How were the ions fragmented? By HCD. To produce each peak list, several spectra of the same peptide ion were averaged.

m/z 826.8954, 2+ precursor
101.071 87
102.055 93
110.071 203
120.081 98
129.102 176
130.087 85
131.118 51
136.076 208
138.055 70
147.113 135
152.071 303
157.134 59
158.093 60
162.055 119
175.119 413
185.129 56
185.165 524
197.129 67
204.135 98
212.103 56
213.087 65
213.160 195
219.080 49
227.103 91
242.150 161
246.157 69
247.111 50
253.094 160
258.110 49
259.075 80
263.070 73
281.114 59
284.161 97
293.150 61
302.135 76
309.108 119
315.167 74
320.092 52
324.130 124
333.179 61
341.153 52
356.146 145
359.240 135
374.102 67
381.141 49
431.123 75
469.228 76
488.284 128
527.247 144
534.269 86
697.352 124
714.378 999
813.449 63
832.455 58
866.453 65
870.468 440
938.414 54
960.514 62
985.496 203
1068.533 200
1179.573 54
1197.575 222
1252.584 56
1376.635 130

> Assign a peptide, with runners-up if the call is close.
#1 VLY[Oxidation]EM[Oxidation]DGVPEELAR	firm

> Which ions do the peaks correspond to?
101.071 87 n/a
102.055 93 imm. E
110.071 203 n/a
120.081 98 n/a
129.102 176 n/a
130.087 85 n/a
131.118 51 n/a
136.076 208 imm. Y
138.055 70 n/a
147.113 135 n/a
152.071 303 n/a
157.134 59 LA-28 internal
158.093 60 y(1)-17
162.055 119 n/a
175.119 413 y(1)
185.129 56 LA internal
185.165 524 a(2)
197.129 67 VP internal
204.135 98 n/a
212.103 56 n/a
213.087 65 n/a
213.160 195 b(2)
219.080 49 n/a
227.103 91 PE internal
242.150 161 n/a
246.157 69 y(2)
247.111 50 n/a
253.094 160 n/a
258.110 49 n/a
259.075 80 n/a
263.070 73 M[Oxidation]D internal
281.114 59 Y[Oxidation]E-28 internal
284.161 97 n/a
293.150 61 LY[Oxidation] internal
302.135 76 n/a
309.108 119 Y[Oxidation]E internal
315.167 74 n/a
320.092 52 M[Oxidation]DG internal
324.130 124 n/a
333.179 61 n/a
341.153 52 n/a
356.146 145 PEE internal
359.240 135 y(3)
374.102 67 n/a
381.141 49 n/a
431.123 75 n/a
469.228 76 PEEL internal
488.284 128 y(4)
527.247 144 n/a
534.269 86 n/a
697.352 124 y(6)-17
714.378 999 y(6)
813.449 63 y(7)
832.455 58 n/a
866.453 65 n/a
870.468 440 y(8)
938.414 54 n/a
960.514 62 n/a
985.496 203 y(9)
1068.533 200 y(10)-64
1179.573 54 n/a
1197.575 222 y(11)-64
1252.584 56 n/a
1376.635 130 y(12)-64

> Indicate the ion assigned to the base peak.
At m/z 714.378 the ion is y(6), which denotes the last 6 residues (PEELAR), charge 1+.

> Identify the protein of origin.
Large ribosomal subunit protein uL16 (rplP, P0ADY7), residues 101 to 114.

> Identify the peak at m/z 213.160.
For m/z 213.160, the assignment is b(2): the first 2 residues (VL), charge 1+.

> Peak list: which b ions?
b2.